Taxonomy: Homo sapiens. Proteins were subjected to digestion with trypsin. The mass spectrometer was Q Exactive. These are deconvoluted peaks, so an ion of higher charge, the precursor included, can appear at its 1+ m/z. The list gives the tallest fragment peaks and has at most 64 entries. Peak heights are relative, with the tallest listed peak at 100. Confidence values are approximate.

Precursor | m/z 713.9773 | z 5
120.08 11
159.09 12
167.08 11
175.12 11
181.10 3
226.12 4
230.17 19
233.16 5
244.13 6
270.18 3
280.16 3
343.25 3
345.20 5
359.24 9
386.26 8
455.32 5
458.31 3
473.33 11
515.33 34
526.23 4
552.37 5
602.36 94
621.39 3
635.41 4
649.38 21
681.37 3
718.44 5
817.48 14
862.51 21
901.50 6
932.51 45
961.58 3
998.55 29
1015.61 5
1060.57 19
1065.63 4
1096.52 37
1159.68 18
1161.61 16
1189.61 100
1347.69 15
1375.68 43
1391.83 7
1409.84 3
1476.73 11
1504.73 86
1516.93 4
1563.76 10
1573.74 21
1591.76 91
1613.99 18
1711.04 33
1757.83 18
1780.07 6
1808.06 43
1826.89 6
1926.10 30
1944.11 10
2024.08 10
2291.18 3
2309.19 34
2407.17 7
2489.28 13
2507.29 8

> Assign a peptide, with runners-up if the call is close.
(+229.16)-DK(+229.16)DDQEWESPS(+79.97)PPK(+229.16)PTVFISGVIAR
Assignment confidence: 0.98

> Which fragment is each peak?
175.12 (y1), 359.24 (y3), 458.31 (y4), 515.33 (y5), 602.36 (y6), 862.51 (y8), 961.58 (y9), 1159.68 (y11), 1516.93 (y12), 1613.99 (y13), 1711.04 (y14), 345.20 (b1), 817.48 (b3), 932.51 (b4), 1060.57 (b5), 1189.61 (b6), 1375.68 (b7), 1504.73 (b8), 1591.76 (b9), 2407.17 (b14), 1780.07 (y15-H3PO4), 2489.28 (y20-NH3), 1573.74 (b9-H2O), 1757.83 (b11-H3PO4), 2309.19 (b14-H3PO4), 2507.29 (b16-H3PO4), 1161.61 (a6), 1347.69 (a7), 1476.73 (a8), 1563.76 (a9), 226.12 (internal-SGV-H2O), 244.13 (internal-SGV), 270.18 (internal-GVI), 455.32 (internal-PK(+229.16)), 552.37 (internal-PPK(+229.16)), 120.08 (immonium F), 159.09 (immonium W), 230.17 (cleaved tag)

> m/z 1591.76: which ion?
The peak at m/z 1591.76 is b9: the first 9 residues (DKDDQEWES), charge 1+.

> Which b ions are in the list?
b1, b3, b4, b5, b6, b7, b8, b9 and b14.

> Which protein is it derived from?
Death-associated protein 1 (DAP, P51397), residues 41 to 65.

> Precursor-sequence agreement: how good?
The deviation from the calculated m/z of 713.9768 is +0.8 ppm.